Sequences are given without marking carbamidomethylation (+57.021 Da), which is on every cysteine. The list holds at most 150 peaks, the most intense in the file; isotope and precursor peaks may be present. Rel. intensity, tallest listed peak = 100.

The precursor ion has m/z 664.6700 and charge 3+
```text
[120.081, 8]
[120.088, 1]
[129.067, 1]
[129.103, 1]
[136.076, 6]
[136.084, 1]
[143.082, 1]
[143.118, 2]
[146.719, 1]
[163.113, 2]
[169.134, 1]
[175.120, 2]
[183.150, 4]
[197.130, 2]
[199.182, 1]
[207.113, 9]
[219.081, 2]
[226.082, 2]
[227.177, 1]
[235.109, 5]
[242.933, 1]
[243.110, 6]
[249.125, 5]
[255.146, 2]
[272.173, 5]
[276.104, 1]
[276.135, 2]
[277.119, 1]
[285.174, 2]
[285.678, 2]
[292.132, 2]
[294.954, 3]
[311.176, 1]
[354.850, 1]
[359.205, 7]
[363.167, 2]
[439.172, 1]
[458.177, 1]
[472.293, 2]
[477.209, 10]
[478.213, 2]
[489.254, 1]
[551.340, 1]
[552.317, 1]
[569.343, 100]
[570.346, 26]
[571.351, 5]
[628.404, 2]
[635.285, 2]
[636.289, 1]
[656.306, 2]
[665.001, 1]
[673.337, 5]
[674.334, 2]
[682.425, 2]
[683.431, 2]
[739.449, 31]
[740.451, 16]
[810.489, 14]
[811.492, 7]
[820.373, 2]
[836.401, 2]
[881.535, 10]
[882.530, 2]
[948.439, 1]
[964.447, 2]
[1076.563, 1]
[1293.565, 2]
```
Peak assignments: imm(F) = 120.081; internal AG = 129.067; imm(Y) = 136.076; internal AA = 143.082; internal PV-CO = 169.134; y1 = 175.120; internal PV = 197.130; a2 = 207.113; internal M(ox)A = 219.081; b2 = 235.109; internal QN = 243.110; y2-NH3 = 255.146; y2 = 272.173; internal QM(ox) = 276.104; internal FQ = 276.135; y5 2+ = 285.174; internal YQ = 292.132; y3 = 359.205; b3 = 363.167; y4 = 472.293; b4 = 477.209; b4 isotope = 478.213; y5-H2O = 551.340; y5-NH3 = 552.317; y5 = 569.343; y5 isotope = 570.346; y5 2nd isotope = 571.351; internal PVYQM(ox) = 635.285; internal PVYQM(ox) isotope = 636.289; b6-NH3 = 656.306; b6 = 673.337; y6 = 682.425; y6 isotope = 683.431; y7 = 739.449; y7 isotope = 740.451; y8 = 810.489; y8 isotope = 811.492; b7 = 836.401; y9 = 881.535; y9 isotope = 882.530; b8 = 964.447; b12-NH3 = 1293.565
Interpretation: SFQNPVYQM(ox)AAGLPLSPR
How sure: near certain
Modified residues: oxidation on M9; Chemical formula: C89H138N24O26S; Calculated monoisotopic mass: 1990.9935 Da; Mass error: -2.7 ppm; Protein's organism: Homo sapiens; Observed mass: 1990.988 Da

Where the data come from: Source species: Homo sapiens. How were the ions fragmented? By HCD.